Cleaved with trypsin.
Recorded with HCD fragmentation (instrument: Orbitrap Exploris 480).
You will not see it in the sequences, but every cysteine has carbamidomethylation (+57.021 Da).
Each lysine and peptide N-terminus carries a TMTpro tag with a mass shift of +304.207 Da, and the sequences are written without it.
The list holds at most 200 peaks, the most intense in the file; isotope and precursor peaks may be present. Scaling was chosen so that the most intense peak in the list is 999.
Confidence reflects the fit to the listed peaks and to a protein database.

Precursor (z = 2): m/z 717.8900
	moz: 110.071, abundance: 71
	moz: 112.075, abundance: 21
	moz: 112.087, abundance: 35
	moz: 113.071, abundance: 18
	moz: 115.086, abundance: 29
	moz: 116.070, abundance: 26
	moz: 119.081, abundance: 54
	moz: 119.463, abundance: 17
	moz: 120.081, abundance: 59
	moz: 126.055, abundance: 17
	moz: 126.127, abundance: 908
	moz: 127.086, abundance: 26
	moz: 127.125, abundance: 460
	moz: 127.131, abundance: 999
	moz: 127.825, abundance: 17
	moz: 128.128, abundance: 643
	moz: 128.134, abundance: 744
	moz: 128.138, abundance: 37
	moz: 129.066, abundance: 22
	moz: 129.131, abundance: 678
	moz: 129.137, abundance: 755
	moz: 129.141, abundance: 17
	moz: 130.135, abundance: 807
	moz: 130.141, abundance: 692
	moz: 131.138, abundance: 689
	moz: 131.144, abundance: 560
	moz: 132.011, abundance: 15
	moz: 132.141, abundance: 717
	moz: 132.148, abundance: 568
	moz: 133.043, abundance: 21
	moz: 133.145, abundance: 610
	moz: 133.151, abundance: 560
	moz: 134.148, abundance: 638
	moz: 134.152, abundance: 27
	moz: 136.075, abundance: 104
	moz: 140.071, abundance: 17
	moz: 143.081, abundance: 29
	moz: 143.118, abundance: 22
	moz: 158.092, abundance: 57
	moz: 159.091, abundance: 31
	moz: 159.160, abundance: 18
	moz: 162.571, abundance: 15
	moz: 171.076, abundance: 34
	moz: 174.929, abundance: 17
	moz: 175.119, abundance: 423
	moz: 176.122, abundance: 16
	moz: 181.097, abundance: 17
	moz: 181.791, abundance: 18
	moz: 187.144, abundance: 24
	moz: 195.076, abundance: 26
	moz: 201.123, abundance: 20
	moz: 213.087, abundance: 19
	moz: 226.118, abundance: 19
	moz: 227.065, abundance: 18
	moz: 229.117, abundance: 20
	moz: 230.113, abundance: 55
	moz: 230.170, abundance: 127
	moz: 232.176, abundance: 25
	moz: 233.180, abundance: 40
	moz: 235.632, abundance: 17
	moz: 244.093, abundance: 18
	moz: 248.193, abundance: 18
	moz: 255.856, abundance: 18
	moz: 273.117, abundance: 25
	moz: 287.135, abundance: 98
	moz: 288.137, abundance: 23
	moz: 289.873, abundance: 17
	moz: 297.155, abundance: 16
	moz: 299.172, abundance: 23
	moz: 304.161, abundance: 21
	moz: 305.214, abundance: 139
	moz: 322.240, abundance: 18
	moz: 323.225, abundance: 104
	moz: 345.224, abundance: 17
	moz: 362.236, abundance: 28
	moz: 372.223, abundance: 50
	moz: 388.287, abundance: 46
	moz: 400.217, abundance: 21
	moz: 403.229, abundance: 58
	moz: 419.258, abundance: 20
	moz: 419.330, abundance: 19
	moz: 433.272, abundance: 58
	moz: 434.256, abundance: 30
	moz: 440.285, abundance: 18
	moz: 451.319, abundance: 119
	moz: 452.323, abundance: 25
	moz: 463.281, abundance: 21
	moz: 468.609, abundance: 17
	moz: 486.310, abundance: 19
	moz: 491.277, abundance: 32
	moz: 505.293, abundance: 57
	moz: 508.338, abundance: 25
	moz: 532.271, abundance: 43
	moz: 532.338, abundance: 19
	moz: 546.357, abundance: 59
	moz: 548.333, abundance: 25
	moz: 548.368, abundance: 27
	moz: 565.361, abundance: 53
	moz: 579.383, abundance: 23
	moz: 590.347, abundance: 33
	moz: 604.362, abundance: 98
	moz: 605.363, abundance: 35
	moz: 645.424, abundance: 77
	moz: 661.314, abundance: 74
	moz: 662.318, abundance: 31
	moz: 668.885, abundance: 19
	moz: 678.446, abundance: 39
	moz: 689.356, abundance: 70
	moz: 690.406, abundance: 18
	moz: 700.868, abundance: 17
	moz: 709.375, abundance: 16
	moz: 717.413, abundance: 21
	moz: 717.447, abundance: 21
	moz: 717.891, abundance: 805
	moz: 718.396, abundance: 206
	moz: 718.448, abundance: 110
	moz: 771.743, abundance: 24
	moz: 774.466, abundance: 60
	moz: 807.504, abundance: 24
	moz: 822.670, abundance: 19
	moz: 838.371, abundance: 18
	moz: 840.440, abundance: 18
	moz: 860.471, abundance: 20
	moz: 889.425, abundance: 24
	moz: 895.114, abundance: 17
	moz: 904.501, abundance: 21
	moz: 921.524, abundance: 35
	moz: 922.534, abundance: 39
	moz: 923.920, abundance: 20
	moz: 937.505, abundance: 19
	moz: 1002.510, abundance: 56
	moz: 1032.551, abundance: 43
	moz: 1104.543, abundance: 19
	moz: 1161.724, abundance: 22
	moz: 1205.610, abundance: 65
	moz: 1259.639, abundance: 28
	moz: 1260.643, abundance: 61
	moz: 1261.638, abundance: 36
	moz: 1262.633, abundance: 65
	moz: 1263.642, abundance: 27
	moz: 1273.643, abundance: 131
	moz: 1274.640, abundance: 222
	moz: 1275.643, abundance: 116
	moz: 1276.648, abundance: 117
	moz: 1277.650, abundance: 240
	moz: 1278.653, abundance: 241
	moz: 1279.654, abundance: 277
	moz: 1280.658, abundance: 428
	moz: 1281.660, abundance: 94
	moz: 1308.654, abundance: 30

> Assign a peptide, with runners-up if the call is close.
QLVEEELDR (prob. 99%)

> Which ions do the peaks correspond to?
* 112.087 = Imm-R-NH3
* 126.127 = reporter ion
* 127.125 = reporter ion
* 127.131 = reporter ion
* 128.128 = reporter ion
* 128.134 = reporter ion
* 128.138 = reporter ion
* 129.131 = reporter ion
* 129.137 = reporter ion
* 129.141 = reporter ion
* 130.135 = reporter ion
* 130.141 = reporter ion
* 131.138 = reporter ion
* 131.144 = reporter ion
* 132.141 = reporter ion
* 132.148 = reporter ion
* 133.145 = reporter ion
* 133.151 = reporter ion
* 134.148 = reporter ion
* 134.152 = reporter ion
* 158.092 = y1-NH3
* 175.119 = y1
* 176.122 = y1 13C
* 273.117 = y2-NH3
* 305.214 = whole tag
* 403.229 = y3
* 433.272 = b1
* 532.271 = y4
* 546.357 = b2
* 645.424 = b3
* 661.314 = y5
* 662.318 = y5 13C
* 709.375 = precursor-NH3(2+)
* 717.891 = precursor(2+)
* 718.396 = precursor(2+) 13C
* 774.466 = b4
* 889.425 = y7
* 1002.510 = y8
* 1032.551 = b6

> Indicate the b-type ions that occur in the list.
b1, b2, b3, b4 and b6.

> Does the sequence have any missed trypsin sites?
None were missed.